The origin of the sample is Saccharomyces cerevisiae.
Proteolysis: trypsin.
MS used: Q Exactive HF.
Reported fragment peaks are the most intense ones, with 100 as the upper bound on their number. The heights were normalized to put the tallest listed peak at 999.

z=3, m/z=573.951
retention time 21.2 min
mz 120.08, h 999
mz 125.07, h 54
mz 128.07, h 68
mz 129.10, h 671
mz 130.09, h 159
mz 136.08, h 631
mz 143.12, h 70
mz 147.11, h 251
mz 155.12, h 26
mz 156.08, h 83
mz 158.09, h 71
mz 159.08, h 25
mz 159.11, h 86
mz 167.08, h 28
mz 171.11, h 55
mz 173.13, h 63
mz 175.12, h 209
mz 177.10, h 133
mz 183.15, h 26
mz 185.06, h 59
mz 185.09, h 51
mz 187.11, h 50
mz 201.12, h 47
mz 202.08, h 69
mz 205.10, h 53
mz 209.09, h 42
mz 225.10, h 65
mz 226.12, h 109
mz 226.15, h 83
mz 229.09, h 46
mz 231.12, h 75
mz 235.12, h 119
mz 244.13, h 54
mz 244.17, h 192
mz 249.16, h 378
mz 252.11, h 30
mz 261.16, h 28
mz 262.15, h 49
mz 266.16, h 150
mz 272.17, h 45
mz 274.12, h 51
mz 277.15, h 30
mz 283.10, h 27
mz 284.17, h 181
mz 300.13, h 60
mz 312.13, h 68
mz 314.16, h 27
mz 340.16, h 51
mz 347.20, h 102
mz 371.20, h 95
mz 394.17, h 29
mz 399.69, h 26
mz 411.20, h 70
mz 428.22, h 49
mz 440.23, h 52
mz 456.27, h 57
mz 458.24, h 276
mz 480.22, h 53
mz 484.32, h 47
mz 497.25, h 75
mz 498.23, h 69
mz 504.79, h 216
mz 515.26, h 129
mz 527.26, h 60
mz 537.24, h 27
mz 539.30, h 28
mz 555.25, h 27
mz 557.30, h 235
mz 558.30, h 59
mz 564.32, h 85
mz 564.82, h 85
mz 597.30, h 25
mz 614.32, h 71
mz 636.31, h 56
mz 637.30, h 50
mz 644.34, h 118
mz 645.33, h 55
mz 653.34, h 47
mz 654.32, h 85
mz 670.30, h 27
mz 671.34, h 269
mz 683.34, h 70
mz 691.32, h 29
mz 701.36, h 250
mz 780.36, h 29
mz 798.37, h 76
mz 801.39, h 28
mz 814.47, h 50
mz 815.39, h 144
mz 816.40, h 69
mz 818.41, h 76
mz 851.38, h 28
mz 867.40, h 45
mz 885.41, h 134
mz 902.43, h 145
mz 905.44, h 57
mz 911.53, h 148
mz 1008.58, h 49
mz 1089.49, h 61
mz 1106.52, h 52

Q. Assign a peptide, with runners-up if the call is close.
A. KNNASVGFSNGSVSSHK (secure)

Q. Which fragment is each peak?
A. y1 (147.11), y2 (284.17), y3 (371.20), y4 (458.24), y5 (557.30), y6 (644.34), y7 (701.36), y9 (902.43), y11 (1106.52), b4 (428.22), b5 (515.26), b6 (614.32), b7 (671.34), b8 (818.41), b9 (905.44), y1-18 (129.10), y1-17 (130.09), y2-18 (266.16), y3-18^2 (177.10), y4-18 (440.23), y5-18 (539.30), y6-17^2 (314.16), y7-18 (683.34), y8-17 (798.37), y9-17 (885.41), y11-17 (1089.49), b2-17 (226.12), b3-17 (340.16), b4-17 (411.20), b5-18 (497.25), b5-17 (498.23), b6-17 (597.30), b7-18 (653.34), b7-17 (654.32), b8-17 (801.39), internal AS (159.08), internal SV-28 (159.11), internal SV (187.11), internal SN (202.08), internal GF (205.10), internal SH (225.10), internal NN (229.09), internal SVG (244.13), internal NNA (300.13), internal SSH (312.13), Imm-F (120.08)

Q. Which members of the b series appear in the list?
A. b4, b5, b6, b7, b8 and b9.